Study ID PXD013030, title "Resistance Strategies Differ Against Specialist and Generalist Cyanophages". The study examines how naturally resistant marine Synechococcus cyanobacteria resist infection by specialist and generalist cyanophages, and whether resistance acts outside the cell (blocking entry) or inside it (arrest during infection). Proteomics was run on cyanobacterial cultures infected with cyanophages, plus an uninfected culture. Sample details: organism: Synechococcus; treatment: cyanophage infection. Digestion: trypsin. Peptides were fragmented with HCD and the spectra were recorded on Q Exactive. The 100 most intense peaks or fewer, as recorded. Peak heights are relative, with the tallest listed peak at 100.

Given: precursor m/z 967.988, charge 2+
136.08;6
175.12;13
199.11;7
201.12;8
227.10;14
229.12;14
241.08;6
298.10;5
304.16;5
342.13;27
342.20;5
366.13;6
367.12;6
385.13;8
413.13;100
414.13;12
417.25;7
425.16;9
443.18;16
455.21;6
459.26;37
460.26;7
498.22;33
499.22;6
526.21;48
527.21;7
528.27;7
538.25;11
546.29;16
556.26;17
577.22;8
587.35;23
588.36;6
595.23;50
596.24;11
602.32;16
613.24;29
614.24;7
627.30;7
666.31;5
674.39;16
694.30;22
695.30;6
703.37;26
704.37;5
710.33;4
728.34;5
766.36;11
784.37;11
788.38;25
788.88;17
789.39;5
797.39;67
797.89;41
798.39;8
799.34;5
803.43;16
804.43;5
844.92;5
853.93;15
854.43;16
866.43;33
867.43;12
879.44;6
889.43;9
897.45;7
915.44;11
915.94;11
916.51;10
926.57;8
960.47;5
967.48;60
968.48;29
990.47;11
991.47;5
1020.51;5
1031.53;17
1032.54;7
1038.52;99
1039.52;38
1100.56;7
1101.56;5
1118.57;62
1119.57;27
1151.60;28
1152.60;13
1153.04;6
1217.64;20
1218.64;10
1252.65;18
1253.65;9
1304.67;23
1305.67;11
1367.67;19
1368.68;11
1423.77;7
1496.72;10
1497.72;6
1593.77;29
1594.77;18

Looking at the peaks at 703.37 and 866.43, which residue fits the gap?
The distance between the peaks is 163.06, which fits the residue mass of tyrosine (Y), 163.06.

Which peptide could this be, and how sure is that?
LDLPEDTIATYTGQLER (near certain)

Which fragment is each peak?
* 136.08 = imm. Y
* 175.12 = y(1)
* 201.12 = a(2)
* 229.12 = b(2)
* 304.16 = y(2)
* 342.13 = internal PED
* 342.20 = b(3)
* 417.25 = y(3)
* 443.18 = internal PEDT
* 455.21 = internal DLPE
* 556.26 = internal PEDTI
* 602.32 = y(5)
* 627.30 = internal PEDTIA
* 703.37 = y(6)
* 704.37 = y(6) iso1
* 766.36 = b(7)-18
* 784.37 = b(7)
* 788.38 = y(14)-18(2+)
* 788.88 = y(14)-18(2+) iso1
* 789.39 = y(14)-18(2+) iso2
* 797.39 = y(14)(2+)
* 797.89 = y(14)(2+) iso1
* 798.39 = y(14)(2+) iso2
* 844.92 = y(15)-18(2+)
* 853.93 = y(15)(2+)
* 854.43 = y(15)(2+) iso1
* 866.43 = y(7)
* 867.43 = y(7) iso1
* 879.44 = b(8)-18
* 897.45 = b(8)
* 1020.51 = y(9)-18
* 1038.52 = y(9)
* 1039.52 = y(9) iso1
* 1151.60 = y(10)
* 1152.60 = y(10) iso1
* 1252.65 = y(11)
* 1253.65 = y(11) iso1
* 1367.67 = y(12)
* 1368.68 = y(12) iso1
* 1496.72 = y(13)
* 1497.72 = y(13) iso1
* 1593.77 = y(14)
* 1594.77 = y(14) iso1

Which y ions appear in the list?
y1, y2, y3, y5, y6, y7, y9, y10, y11, y12, y13, y14 and y15.

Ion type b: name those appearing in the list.
b2, b3, b7 and b8.

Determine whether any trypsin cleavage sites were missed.
Count: 0.

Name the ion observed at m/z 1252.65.
That peak, m/z 1252.65, is y(11): the last 11 residues (TIATYTGQLER), charge 1+.